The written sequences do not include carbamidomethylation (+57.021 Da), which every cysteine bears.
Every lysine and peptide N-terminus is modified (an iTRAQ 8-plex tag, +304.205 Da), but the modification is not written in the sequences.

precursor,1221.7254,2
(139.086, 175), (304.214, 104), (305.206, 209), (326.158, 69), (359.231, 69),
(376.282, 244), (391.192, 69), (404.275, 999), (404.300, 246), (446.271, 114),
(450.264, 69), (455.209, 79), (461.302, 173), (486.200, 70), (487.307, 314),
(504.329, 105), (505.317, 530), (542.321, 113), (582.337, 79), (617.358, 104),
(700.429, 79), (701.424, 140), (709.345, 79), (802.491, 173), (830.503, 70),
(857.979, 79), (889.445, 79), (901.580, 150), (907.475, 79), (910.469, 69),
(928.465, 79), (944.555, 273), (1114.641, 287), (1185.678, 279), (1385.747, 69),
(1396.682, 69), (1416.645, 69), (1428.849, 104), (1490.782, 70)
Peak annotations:
359.23 → y3
376.28 → a1
404.28 → b1
446.27 → y4
487.31 → b2-H2O
505.32 → b2
542.32 → y5-NH3
802.49 → b5
830.50 → y8
901.58 → b6
944.56 → y9
1114.64 → y11
1185.68 → y12
Assignment: VTPVTVNELAGLNTLGISLAR
Reliability: 90%
Modifications: only the fixed ones
Formula: C101[13C]7H188N29[15N]O33
Matched intensity: 58%
Cleavages seen: 10 of 20
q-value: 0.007
Measured neutral mass: 2441.436 Da
Order taken from the database: P3-T5, N7-L9, G11-L12, T14-I17, L19-R21

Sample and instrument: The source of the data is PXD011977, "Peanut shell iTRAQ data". The biological material was derived from Arachis hypogaea. Sample conditions: run type: fraction series; material: shell; extract: high-pH reversed-phase peptide fraction; itraq channels: mixed treatment conditions. Enzymatic digestion was performed using trypsin. The instrument in this experiment was TripleTOF 5600.